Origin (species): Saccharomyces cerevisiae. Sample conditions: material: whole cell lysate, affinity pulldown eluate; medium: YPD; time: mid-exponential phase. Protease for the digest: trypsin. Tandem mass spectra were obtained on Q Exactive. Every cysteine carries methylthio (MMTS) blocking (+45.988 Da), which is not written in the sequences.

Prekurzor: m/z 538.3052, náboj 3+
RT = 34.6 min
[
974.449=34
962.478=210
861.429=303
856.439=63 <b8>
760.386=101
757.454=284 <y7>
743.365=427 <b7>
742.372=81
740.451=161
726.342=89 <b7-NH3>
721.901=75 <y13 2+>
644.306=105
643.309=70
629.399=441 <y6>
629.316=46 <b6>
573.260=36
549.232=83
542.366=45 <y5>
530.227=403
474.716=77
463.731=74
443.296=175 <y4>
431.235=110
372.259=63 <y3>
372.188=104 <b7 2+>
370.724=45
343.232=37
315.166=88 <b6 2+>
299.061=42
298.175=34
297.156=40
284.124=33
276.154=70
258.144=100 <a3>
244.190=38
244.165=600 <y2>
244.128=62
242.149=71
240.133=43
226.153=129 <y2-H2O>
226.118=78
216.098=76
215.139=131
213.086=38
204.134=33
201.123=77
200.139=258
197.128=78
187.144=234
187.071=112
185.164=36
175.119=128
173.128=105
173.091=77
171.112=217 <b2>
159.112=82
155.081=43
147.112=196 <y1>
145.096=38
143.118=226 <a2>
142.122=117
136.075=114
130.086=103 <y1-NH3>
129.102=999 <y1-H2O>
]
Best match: VADKSQNIQSVAKPK [very high]
PTMs: none
Elemental formula: C69H121N21O23
Theoretical neutral mass: 1611.8944 Da
Bonds covered: 10 of 14
From protein: Pyruvate carboxylase 2 (PYC2, P32327)
Order taken from the database: V1-A2, D3-Q6
Apparently also in the isolation window: ITTENSSVPK/2 at m/z 538.29, with b2 215.14, y3 343.23, y7 760.39, y8 861.43, y9 962.48